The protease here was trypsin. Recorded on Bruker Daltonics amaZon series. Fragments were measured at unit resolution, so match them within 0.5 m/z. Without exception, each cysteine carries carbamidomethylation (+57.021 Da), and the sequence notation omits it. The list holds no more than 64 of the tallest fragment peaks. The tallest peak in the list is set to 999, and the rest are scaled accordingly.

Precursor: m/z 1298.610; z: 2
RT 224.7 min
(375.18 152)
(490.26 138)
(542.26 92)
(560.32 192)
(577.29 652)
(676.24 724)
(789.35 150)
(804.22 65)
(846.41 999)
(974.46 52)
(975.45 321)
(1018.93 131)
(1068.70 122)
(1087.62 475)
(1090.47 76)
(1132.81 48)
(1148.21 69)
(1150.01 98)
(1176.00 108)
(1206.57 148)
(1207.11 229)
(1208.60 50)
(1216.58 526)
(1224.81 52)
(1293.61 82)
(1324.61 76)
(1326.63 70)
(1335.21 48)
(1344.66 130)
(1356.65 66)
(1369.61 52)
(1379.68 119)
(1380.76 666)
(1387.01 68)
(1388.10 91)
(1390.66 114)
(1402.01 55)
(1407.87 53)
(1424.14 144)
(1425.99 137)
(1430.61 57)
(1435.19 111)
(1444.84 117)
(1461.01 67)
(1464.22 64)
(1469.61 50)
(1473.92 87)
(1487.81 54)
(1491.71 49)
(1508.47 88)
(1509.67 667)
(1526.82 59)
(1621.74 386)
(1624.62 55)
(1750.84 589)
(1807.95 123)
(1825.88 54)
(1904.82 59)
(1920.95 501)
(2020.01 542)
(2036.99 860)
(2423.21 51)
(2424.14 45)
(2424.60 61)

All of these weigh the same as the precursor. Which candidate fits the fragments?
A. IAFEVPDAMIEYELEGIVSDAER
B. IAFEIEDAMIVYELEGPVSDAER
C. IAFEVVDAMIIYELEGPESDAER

Choice A, IAFEVPDAMIEYELEGIVSDAER. Totals of matched b and y ions: 25 for A, 10 for B and 10 for C.

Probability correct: 99%
Fragment assignments: {"846.41": "y8", "2036.99": "y18", "676.24": "y6", "1509.67": "y13", "1380.76": "y12", "577.29": "y5", "1750.84": "b15", "2020.01": "b18", "1216.58": "b11", "1920.95": "b17", "1087.62": "b10", "1621.74": "b14", "975.45": "y9", "560.32": "b5", "375.18": "y3", "789.35": "y7", "1206.57": "y21^2+", "490.26": "y4", "1018.93": "y18^2+", "1807.95": "b16", "1068.70": "y19^2+", "1379.68": "b12", "542.26": "b5-H2O", "974.46": "b9", "1491.71": "y13-H2O"}